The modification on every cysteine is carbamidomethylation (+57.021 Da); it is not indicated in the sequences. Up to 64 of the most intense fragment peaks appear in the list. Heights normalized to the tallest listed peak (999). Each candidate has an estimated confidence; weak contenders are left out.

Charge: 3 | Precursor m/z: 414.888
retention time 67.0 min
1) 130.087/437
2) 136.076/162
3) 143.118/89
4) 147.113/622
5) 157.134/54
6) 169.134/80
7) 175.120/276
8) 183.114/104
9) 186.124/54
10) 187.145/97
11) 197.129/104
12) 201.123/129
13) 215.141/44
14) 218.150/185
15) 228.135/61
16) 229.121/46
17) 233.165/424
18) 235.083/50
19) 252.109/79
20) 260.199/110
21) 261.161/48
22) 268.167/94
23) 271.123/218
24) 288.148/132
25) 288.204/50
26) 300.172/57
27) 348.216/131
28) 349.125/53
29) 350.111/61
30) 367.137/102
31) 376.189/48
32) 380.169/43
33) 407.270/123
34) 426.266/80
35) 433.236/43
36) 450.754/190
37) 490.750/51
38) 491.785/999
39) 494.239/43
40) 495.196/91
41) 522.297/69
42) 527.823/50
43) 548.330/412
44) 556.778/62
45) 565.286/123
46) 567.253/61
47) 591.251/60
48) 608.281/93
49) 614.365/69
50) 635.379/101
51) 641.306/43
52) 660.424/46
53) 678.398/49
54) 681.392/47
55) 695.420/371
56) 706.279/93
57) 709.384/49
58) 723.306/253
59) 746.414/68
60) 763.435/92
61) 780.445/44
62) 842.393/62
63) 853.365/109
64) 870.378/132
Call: LDNHQLDFIK (confidence 99%)
Explained intensity: 32%
Backbone bonds with an ion: 9 of 9
Precursor neutral mass: 1241.642 Da
Residues whose order the peaks leave open: none
Annotated peaks:
- 147.113: y1+ +K
- 260.199: y2+ +I
- 407.270: y3+ +F
- 522.297: y4+ +D
- 635.379: y5+ +L
- 763.435: y6+ +Q
- 450.754: y7++ +H
- 565.286: y9++ +DN
- 229.121: b2+ +LD
- 608.281: b5+ +NHQ
- 130.087: y1-NH3+
- 746.414: y6-NH3+
- 556.778: y9-NH3++
- 591.251: b5-NH3+
- 201.123: a2+
- 367.137: int DNH
- 376.189: int LDF
- 380.169: int NHQ
- 494.239: int HQLD
- 495.196: int DNHQ

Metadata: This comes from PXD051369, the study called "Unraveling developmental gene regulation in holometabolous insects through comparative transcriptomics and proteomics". The sample originates from Bombyx mori. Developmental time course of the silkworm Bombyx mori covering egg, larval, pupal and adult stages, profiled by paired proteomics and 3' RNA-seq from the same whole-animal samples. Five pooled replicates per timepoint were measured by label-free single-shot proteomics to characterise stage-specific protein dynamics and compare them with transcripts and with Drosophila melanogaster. The proteins had been digested by trypsin. Peptides were fragmented with HCD and the spectra were recorded on Orbitrap Exploris 480.